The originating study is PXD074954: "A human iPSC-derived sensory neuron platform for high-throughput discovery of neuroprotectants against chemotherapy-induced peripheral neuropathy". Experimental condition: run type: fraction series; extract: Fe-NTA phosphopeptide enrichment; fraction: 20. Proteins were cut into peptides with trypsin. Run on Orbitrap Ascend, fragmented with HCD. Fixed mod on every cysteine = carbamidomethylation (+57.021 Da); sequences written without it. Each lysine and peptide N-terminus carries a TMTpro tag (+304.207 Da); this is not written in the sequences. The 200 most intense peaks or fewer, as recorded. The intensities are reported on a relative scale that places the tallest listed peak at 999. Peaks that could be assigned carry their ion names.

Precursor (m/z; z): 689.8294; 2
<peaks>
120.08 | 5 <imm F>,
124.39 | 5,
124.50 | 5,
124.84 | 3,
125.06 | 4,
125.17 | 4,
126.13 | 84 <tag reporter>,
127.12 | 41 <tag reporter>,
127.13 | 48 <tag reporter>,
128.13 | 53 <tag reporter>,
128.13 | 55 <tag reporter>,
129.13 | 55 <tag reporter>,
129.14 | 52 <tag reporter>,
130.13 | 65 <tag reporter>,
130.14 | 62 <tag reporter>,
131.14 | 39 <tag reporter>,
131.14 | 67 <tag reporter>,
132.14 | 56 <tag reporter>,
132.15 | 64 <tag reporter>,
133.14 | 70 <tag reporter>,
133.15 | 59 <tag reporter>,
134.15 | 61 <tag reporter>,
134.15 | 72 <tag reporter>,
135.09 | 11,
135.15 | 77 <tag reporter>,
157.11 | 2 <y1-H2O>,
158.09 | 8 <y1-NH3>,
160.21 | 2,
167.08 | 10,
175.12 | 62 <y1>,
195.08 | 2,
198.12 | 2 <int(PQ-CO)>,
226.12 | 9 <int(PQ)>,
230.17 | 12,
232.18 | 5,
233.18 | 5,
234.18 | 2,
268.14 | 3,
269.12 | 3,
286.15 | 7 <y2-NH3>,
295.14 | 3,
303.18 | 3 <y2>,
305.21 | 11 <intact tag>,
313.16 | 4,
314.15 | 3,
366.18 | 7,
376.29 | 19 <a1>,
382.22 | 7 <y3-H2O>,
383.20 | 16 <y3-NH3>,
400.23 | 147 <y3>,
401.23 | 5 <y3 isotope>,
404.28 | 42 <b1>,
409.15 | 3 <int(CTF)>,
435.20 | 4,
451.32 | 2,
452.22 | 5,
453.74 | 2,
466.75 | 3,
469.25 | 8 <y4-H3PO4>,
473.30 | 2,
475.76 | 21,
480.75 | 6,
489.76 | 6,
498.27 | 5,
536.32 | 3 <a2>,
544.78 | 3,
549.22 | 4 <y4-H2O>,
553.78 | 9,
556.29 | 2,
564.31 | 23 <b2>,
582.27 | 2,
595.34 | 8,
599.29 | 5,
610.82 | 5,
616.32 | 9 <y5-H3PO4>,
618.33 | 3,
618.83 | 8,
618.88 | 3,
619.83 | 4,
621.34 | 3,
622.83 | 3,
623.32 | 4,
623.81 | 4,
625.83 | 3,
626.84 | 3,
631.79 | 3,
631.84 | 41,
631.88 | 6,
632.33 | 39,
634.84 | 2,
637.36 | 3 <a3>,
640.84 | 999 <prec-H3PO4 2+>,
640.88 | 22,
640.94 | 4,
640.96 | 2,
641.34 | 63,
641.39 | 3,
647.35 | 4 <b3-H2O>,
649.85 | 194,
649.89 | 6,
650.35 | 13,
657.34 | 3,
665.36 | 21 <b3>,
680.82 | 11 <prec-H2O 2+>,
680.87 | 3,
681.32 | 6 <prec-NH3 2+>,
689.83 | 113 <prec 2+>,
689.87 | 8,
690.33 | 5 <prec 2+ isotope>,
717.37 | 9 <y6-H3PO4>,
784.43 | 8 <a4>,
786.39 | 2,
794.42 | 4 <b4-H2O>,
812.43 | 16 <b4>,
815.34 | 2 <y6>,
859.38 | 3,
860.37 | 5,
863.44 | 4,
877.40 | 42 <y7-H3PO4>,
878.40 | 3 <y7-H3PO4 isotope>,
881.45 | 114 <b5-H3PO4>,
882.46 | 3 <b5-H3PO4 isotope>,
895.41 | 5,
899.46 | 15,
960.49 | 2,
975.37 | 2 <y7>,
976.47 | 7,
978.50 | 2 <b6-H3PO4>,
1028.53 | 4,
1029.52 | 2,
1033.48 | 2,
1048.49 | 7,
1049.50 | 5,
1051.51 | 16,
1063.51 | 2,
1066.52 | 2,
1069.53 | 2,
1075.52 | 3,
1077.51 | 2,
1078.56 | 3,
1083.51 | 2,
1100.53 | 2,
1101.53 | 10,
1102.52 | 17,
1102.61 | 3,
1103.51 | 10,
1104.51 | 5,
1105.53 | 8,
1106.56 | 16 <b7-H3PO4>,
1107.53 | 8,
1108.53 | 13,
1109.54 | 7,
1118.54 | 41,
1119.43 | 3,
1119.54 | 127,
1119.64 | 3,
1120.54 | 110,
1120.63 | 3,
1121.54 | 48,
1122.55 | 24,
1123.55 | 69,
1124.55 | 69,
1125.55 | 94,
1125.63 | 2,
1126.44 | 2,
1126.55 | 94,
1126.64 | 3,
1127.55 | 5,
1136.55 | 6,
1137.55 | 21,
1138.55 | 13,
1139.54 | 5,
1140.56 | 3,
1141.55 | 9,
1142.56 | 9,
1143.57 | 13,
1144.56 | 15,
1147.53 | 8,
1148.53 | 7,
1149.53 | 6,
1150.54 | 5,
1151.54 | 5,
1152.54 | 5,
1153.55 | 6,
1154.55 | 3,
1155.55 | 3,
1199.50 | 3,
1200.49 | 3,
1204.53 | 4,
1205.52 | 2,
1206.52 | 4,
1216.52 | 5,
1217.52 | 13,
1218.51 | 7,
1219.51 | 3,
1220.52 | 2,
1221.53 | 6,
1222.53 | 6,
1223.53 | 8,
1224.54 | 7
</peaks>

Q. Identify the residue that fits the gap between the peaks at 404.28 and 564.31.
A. Observed difference: 160.03. Matching residue: cysteine (C) with carbamidomethylation. Residue mass: 160.03.

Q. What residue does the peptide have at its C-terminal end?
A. The residue is arginine (R).

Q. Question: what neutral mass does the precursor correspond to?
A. The calculation (m/z − 1.00728) × 2 returns 1377.644 Da.

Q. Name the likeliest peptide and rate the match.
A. VCTFS(+79.97)PQR [0.99]